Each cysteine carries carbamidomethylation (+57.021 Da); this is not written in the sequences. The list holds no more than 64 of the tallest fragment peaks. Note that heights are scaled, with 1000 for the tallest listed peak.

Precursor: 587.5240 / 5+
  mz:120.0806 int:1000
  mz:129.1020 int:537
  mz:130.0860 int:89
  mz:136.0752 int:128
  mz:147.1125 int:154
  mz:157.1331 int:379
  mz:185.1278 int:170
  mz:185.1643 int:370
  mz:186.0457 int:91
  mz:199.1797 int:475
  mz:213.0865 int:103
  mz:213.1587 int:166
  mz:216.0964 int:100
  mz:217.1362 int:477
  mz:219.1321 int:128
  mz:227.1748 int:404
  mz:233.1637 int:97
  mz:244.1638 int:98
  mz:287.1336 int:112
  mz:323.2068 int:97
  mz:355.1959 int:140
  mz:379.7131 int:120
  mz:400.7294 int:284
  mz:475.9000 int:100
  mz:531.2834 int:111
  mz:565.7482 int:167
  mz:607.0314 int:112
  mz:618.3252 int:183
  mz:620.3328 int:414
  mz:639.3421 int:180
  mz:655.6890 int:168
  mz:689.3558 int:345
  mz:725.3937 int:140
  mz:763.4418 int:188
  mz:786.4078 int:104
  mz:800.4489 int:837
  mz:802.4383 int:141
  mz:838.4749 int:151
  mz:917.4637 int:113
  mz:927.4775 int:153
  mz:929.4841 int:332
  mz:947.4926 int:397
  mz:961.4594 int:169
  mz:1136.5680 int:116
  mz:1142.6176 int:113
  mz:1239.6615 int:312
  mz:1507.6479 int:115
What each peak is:
ion	m/z
y1	147.1125
y5	531.2834
y6	618.3252
y7	689.3558
y8	802.4383
y9	917.4637
y11	1142.6176
y12	1239.6615
y12^2	620.3328
b2	185.1278
b6	639.3421
b7	786.4078
y1-H2O	129.1020
y1-NH3	130.0860
a2	157.1331
internal PPK	323.2068
F immonium	120.0806
Rank 1: LAKPDNFAIVLDHFIPPKDIASANQAK (prob. 90%)
Modified residues: none; Formula: C135H213N35O38; Theoretical neutral mass: 2932.5811 Da; Mass error: +0.9 ppm; Matched intensity: 41%; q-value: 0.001; Source protein: 3-isopropylmalate dehydratase large subunit (leuC, B9L6Y8); Residues: 53-79; Neutral mass: 2932.584 Da

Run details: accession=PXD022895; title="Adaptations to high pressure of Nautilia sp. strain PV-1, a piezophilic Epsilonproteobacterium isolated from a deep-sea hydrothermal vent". Species: Nautilia sp. PV-1. Sample details: strain: PV-1; material: cells; genome: NZ_CP026530. Protease: trypsin. Measurements were performed with Q Exactive HF as the instrument.